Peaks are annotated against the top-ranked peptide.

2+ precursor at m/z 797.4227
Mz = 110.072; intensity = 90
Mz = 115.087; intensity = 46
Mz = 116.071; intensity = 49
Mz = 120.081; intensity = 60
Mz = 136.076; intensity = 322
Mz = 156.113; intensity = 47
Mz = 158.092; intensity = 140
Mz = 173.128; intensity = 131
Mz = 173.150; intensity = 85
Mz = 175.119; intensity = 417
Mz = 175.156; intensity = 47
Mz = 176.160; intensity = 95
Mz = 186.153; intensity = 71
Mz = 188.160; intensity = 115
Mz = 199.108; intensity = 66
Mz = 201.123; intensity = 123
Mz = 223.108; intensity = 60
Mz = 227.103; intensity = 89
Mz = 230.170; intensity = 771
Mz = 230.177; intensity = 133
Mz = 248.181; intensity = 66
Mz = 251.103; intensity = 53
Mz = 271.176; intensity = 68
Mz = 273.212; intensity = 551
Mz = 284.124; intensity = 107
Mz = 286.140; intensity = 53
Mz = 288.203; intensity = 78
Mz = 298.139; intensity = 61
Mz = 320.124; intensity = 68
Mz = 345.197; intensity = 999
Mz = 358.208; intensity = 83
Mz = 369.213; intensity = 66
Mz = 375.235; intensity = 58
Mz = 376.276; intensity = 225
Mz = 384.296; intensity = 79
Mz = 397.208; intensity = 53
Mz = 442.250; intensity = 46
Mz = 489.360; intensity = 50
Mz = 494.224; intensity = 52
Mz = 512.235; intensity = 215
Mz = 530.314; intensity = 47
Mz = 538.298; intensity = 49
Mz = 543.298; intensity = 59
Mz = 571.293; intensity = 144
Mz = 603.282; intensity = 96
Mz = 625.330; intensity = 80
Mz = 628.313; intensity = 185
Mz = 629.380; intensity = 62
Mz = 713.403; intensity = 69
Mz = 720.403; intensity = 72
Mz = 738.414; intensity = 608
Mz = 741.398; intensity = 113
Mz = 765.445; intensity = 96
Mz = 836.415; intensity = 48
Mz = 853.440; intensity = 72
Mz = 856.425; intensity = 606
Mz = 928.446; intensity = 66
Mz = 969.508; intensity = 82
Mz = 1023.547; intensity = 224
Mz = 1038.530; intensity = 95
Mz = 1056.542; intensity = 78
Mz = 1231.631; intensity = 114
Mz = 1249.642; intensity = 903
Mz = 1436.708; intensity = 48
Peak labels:
136.08  Y immonium
158.09  y1-NH3
173.13  IS-CO internal
175.12  y1
199.11  PE-CO internal
201.12  IS internal
223.11  SY-CO internal
227.10  PE internal
230.17  whole tag
251.10  SY internal
271.18  y2-NH3
284.12  PEG internal
286.14  GLD internal
288.20  y2
345.20  b1
358.21  y3-NH3
375.24  y3
397.21  PEGL internal
442.25  b2
512.24  PEGLD internal
538.30  y4
543.30  a3
571.29  b3
625.33  y5
628.31  b4
713.40  a5
720.40  y6-H2O
738.41  y6
741.40  b5
836.42  y7-NH3
853.44  y7
856.43  b6
969.51  b7
1023.55  y9
1038.53  b8-H2O
1056.54  b8
1231.63  y11-H2O
1249.64  y11
Best hit: (tmt)-DPEGLDISYSLR
Chance of being right: 0.99
Elemental formula: C67[13C]4H113N16[15N]O24; Matched intensity: 75%; Bond coverage: 11 of 11; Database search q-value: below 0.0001; Organism: Homo sapiens; Precursor neutral mass: 1592.831 Da; Residues the ladder does not order: none

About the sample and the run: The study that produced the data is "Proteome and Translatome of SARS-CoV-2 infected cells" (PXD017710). Organism(s): Homo sapiens. Sample conditions: run type: fraction series; material: cells; fraction: 3. enzyme=trypsin. Instrument and fragmentation method: Q Exactive HF, HCD.